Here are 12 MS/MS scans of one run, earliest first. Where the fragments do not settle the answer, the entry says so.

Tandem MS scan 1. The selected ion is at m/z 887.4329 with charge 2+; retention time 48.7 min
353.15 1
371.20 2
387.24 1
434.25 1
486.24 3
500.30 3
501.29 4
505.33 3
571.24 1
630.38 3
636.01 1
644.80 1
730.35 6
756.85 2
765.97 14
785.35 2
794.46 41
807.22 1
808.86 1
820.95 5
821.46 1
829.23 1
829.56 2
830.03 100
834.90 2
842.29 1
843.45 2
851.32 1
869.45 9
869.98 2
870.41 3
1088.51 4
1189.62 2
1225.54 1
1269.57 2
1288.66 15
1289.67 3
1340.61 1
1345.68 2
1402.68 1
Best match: [+304.2071]-EAPQGDDATVGGGAGAP
Assignment confidence: 90%
Modified residues: a TMTpro tag on the N-terminus | Formula: C67[13C]7H117N19[15N]2O29 | Calculated monoisotopic mass: 1772.8502 Da | Share of listed intensity explained: 16% | Precursor neutral mass: 1772.851 Da
Annotation:
b1	434.25
y7	486.24
b2	505.33
b4	730.35
b8	1088.51
b9	1189.62
b10	1288.66
b10 M+1	1289.67
b11	1345.68
b12	1402.68

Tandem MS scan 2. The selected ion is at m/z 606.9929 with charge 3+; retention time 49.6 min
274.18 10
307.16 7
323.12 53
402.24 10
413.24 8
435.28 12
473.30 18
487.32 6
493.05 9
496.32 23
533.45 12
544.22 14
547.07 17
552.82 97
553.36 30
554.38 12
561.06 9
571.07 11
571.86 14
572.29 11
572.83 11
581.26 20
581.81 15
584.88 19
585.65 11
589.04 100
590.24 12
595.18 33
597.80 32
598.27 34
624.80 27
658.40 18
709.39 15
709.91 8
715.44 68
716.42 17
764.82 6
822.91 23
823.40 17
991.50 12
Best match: [+304.2071]-EVGTEGNLGGQAQVR
Assignment confidence: 90%
Modified residues: a TMTpro tag on the N-terminus | Formula: C69[13C]7H128N22[15N]2O27 | Calculated monoisotopic mass: 1817.9556 Da | Share of listed intensity explained: 40% | Precursor neutral mass: 1817.957 Da
Annotation:
y2	274.18
y3	402.24
y4	473.30
b7-H2O^2+	487.32
b7^2+	496.32
b2	533.45
b8^2+	552.82
b9^2+	581.26
y6	658.40
b12^2+	709.39
y7	715.44
y7 M+1	716.42
b14^2+	822.91
b7	991.50

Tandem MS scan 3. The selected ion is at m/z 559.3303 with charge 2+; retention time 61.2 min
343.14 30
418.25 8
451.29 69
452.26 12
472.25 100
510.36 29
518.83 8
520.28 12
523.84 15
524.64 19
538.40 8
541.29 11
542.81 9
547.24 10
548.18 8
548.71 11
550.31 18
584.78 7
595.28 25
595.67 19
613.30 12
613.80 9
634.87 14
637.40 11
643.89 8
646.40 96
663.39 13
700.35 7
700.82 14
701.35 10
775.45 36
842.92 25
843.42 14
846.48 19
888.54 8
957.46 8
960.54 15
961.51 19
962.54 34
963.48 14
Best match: [+304.2071]-LLDEAPR
Assignment confidence: 98%
Modified residues: a TMTpro tag on the N-terminus | Formula: C43[13C]7H85N11[15N]2O15 | Calculated monoisotopic mass: 1116.6464 Da | Share of listed intensity explained: 39% | Precursor neutral mass: 1116.646 Da
Annotation:
y3	343.14
b1	418.25
y4	472.25
parent-H2O^2+	550.31
b3	646.40
y6	700.35
b4	775.45
b5	846.48

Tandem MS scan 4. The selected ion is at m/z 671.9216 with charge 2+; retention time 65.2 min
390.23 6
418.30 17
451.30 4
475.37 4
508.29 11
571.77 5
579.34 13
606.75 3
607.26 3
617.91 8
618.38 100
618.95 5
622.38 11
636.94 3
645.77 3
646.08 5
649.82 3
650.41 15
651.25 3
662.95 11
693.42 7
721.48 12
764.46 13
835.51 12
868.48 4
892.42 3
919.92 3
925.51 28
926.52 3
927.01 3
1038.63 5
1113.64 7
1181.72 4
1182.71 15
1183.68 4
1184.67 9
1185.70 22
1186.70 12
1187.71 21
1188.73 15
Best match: [+304.2071]-IGFAAAGK[+304.2071]
Assignment confidence: 99%
Modified residues: a TMTpro tag on the N-terminus and a TMTpro tag on K8 | Formula: C50[13C]14H105N11[15N]4O15 | Calculated monoisotopic mass: 1341.8266 Da | Share of listed intensity explained: 41% | Precursor neutral mass: 1341.829 Da
Annotation:
a1	390.23
b1	418.30
y1	451.30
b2	475.37
y2	508.29
y3	579.34
b3	622.38
y4	650.41
y4 M+1	651.25
parent-H2O^2+	662.95
b4	693.42
y5	721.48
b5	764.46
b6	835.51
y6	868.48
b7	892.42
y7	925.51
y7 M+1	926.52

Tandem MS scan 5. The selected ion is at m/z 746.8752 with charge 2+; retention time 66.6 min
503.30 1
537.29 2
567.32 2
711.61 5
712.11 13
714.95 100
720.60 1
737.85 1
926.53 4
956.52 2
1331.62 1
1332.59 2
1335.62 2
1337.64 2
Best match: [+304.2071]-M[+15.9949]DLFEYQAR
Assignment confidence: 90%
Modified residues: a TMTpro tag on the N-terminus and oxidation on M1 | Formula: C60[13C]7H102N14[15N]2O20S | Calculated monoisotopic mass: 1491.7353 Da | Share of listed intensity explained: 7% | Precursor neutral mass: 1491.736 Da
Annotation:
y4	537.29
b2	567.32
y7	926.53
b5	956.52

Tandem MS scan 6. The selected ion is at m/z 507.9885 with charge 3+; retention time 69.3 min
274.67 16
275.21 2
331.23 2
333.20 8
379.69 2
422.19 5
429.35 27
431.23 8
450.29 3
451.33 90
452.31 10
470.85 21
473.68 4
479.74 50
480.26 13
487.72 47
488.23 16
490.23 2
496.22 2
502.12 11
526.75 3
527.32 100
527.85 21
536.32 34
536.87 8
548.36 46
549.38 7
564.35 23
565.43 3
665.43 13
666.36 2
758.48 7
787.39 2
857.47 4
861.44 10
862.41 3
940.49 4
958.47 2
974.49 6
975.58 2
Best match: [+304.2071]-IPAGDVTIK[+304.2071]
Assignment confidence: 99%
Modified residues: a TMTpro tag on the N-terminus and a TMTpro tag on K9 | Formula: C57[13C]14H122N12[15N]4O19 | Calculated monoisotopic mass: 1520.9423 Da | Share of listed intensity explained: 67% | Precursor neutral mass: 1520.944 Da
Annotation:
y3^2+	333.20
b6^2+	429.35
y5-H2O^2+	431.23
y1	451.33
y1 M+1	452.31
b7-H2O^2+	470.85
b7^2+	479.74
parent-H2O^3+	502.12
b8-H2O^2+	527.32
b8^2+	536.32
y2	564.35
y2 M+1	565.43
y3	665.43
y3 M+1	666.36
b5	758.48
b6	857.47
y5-H2O	861.44
y5-H2O M+1	862.41
b7-H2O	940.49
b7	958.47

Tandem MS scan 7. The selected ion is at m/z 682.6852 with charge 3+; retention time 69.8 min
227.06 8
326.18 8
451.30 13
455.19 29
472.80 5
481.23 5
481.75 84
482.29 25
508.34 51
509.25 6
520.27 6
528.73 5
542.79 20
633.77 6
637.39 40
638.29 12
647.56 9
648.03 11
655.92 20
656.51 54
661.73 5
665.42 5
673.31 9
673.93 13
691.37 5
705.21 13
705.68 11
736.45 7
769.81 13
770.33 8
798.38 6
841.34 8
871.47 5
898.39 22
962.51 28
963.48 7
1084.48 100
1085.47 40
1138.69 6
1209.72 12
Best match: [+304.2071]-SGDNYGWPEVEGK[+304.2071]
Assignment confidence: 99%
Modified residues: a TMTpro tag on the N-terminus and a TMTpro tag on K13 | Formula: C79[13C]14H138N18[15N]4O29 | Calculated monoisotopic mass: 2045.0351 Da | Share of listed intensity explained: 67% | Precursor neutral mass: 2045.034 Da
Annotation:
y1	451.30
y6-H2O^2+	472.80
y6^2+	481.75
y2	508.34
y2 M+1	509.25
b7^2+	542.79
y3	637.39
y3 M+1	638.29
b9^2+	655.92
b10^2+	705.21
y4	736.45
b11^2+	769.81
b12^2+	798.38
b5	841.34
b6	898.39
y6	962.51
y6 M+1	963.48
b7	1084.48
b7 M+1	1085.47

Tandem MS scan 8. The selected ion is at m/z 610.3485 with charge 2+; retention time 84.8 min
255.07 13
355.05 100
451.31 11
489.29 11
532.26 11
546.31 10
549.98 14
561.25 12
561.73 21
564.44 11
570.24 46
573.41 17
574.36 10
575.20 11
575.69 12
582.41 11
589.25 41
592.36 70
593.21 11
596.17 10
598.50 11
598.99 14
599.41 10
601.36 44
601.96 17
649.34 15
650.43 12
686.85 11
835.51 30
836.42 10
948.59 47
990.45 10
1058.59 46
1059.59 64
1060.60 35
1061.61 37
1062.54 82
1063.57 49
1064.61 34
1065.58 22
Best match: [+304.2071]-SAWWLPR
Assignment confidence: 90%
Modified residues: a TMTpro tag on the N-terminus | Formula: C53[13C]7H87N13[15N]2O12 | Calculated monoisotopic mass: 1218.6834 Da | Share of listed intensity explained: 14% | Precursor neutral mass: 1218.682 Da
Annotation:
parent-H2O^2+	601.36
b3	649.34
b4	835.51
b4 M+1	836.42
b5	948.59

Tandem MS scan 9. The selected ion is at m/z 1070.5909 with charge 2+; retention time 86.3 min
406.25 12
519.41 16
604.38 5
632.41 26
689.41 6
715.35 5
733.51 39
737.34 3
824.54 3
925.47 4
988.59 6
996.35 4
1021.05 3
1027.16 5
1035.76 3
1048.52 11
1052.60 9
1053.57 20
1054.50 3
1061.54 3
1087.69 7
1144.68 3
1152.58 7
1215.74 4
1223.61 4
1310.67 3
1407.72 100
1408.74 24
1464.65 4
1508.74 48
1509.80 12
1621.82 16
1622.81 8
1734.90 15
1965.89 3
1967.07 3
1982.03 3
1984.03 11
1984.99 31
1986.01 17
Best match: [+304.2071]-TLLTPSAVGATSGFMGVAR
Assignment confidence: 99%
Modified residues: a TMTpro tag on the N-terminus | Formula: C88[13C]7H159N23[15N]2O28S | Calculated monoisotopic mass: 2139.1683 Da | Share of listed intensity explained: 79% | Precursor neutral mass: 2139.167 Da
Annotation:
b1	406.25
b2	519.41
a3	604.38
b3	632.41
b4-H2O	715.35
b4	733.51
y7	737.34
y8	824.54
y9	925.47
b7	988.59
y10	996.35
y11	1053.57
y11 M+1	1054.50
parent-H2O^2+	1061.54
b8	1087.69
b9	1144.68
y12	1152.58
b10	1215.74
y13	1223.61
y14	1310.67
y15	1407.72
y15 M+1	1408.74
y16	1508.74
y16 M+1	1509.80
y17	1621.82
y17 M+1	1622.81
y18	1734.90

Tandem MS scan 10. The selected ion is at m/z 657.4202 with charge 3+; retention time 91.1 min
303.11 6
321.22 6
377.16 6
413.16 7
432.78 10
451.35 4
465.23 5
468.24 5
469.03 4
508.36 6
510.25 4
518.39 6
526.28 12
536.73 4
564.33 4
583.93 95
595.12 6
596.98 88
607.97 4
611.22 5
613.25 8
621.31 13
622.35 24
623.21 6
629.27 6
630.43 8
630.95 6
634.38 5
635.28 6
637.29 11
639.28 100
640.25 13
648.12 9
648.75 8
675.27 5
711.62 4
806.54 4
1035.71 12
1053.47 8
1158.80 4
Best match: [+304.2071]-VPLLHAPQVFLK[+304.2071]
Assignment confidence: 90%
Modified residues: a TMTpro tag on the N-terminus and a TMTpro tag on K12 | Formula: C83[13C]14H158N18[15N]4O20 | Calculated monoisotopic mass: 1969.2374 Da | Share of listed intensity explained: 17% | Precursor neutral mass: 1969.239 Da
Annotation:
b5^2+	432.78
y1	451.35
b6^2+	468.24
y6^2+	518.39
y2	564.33
b9-H2O^2+	621.31
y8^2+	622.35
b9^2+	630.43
y3	711.62
y6	1035.71

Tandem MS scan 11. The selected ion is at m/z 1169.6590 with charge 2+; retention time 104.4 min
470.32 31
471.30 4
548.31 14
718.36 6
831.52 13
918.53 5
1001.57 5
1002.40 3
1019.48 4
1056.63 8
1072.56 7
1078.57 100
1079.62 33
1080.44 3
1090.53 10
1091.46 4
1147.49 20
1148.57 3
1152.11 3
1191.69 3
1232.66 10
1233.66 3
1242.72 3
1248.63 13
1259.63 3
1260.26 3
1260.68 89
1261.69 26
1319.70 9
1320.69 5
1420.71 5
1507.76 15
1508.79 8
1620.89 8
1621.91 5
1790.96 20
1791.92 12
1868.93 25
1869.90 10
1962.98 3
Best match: [+304.2071]-AGDGLLSTAGLPPWLDPVVR
Assignment confidence: 99%
Modified residues: a TMTpro tag on the N-terminus | Formula: C101[13C]7H173N25[15N]2O30 | Calculated monoisotopic mass: 2337.3017 Da | Share of listed intensity explained: 96% | Precursor neutral mass: 2337.303 Da
Annotation:
y4	470.32
y4 M+1	471.30
b3	548.31
b5	718.36
b6	831.52
b7	918.53
b8-H2O	1001.57
b8-H2O M+1	1002.40
b8	1019.48
b9-H2O	1072.56
y9	1078.57
y9 M+1	1079.62
b9	1090.53
b9 M+1	1091.46
b10	1147.49
b10 M+1	1148.57
y10	1191.69
a11	1232.66
b11-H2O	1242.72
y11	1248.63
b11	1260.68
b11 M+1	1261.69
y12	1319.70
y12 M+1	1320.69
y13	1420.71
y14	1507.76
y14 M+1	1508.79
y15	1620.89
y15 M+1	1621.91
y17	1790.96
y17 M+1	1791.92
b16	1868.93
b16 M+1	1869.90
y19	1962.98

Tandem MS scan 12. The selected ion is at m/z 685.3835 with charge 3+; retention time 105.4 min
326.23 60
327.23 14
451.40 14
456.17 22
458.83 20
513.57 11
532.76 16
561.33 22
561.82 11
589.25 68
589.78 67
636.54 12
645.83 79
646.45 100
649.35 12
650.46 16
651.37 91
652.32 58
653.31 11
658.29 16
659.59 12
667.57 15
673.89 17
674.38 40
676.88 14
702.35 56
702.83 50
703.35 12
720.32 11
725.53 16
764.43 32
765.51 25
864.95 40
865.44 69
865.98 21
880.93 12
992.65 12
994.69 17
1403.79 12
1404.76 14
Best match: [+304.2071]-EGSALTAEGGLLPDLPPL
Assignment confidence: 60%
Precursor neutral mass: 2053.129 Da
Annotation:
y3	326.23
b10^2+	589.25
b11^2+	645.83
b4	649.35
y6	651.37
b12^2+	702.35
y7	764.43
b15^2+	865.44
b12	1403.79

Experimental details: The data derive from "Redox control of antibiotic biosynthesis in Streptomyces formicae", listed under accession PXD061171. The sample comes from Streptomyces formicae. The study examines how the formicamycin biosynthetic gene cluster in Streptomyces formicae is regulated by its pathway-specific regulators, including the redox-sensitive MarR-family repressor ForJ. Whole-cell proteomics compared wild type with a forJ deletion mutant grown on solid medium, using TMT16plex multiplexing with high-pH reversed-phase fractionation. Recorded for this sample: material: whole-cell biomass; medium: SFM agar; time: 5 days growth. Peptides were generated by digestion with trypsin. Acquisition details: instrument Orbitrap Eclipse, fragmentation CID. The fragment scans are low resolution (about ±0.5 m/z).